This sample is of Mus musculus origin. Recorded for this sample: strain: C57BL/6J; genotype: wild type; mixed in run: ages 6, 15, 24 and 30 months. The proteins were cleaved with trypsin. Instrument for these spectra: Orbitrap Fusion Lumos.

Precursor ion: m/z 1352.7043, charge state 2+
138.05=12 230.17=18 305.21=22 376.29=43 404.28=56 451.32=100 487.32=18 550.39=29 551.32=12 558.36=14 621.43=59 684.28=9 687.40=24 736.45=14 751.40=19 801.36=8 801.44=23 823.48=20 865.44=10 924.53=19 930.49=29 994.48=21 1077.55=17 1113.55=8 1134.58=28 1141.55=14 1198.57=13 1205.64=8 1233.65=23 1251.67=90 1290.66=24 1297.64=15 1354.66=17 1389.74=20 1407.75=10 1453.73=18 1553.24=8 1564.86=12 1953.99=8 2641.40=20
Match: [+304.2071]-VM[+15.9949]AENEFGVGVPTETSDAVK[+304.2071] (0.99)
Modifications: a TMTpro tag on the N-terminus, oxidation on M2 and a TMTpro tag on K20
Formula: C105[13C]14H192N24[15N]4O40S
Theoretical neutral mass: 2703.3922 Da
Mass error: +0.7 ppm
Share of listed intensity explained: 90%
Organism: Mus musculus
Peak assignments:
138.05=12(?) 230.17=18(?) 305.21=22(tag ion) 376.29=43(a1) 404.28=56(b1) 451.32=100(y1) 487.32=18(b2-CH4SO) 550.39=29(y2) 551.32=12(b2) 558.36=14(b3-CH4SO) 621.43=59(y3) 684.28=9(?) 687.40=24(b4-CH4SO) 736.45=14(y4) 751.40=19(b4) 801.36=8(?) 801.44=23(b5-CH4SO) 823.48=20(y5) 865.44=10(b5) 924.53=19(y6) 930.49=29(b6-CH4SO) 994.48=21(b6) 1077.55=17(y18²⁺) 1113.55=8(a7) 1134.58=28(b8-CH4SO) 1141.55=14(b7) 1198.57=13(b8) 1205.64=8(?) 1233.65=23(b9-CH4SO) 1251.67=90(y9) 1290.66=24(b10-CH4SO) 1297.64=15(b9) 1354.66=17(b10) 1389.74=20(b11-CH4SO) 1407.75=10(y11) 1453.73=18(b11) 1553.24=8(?) 1564.86=12(?) 1953.99=8(y16) 2641.40=20(?)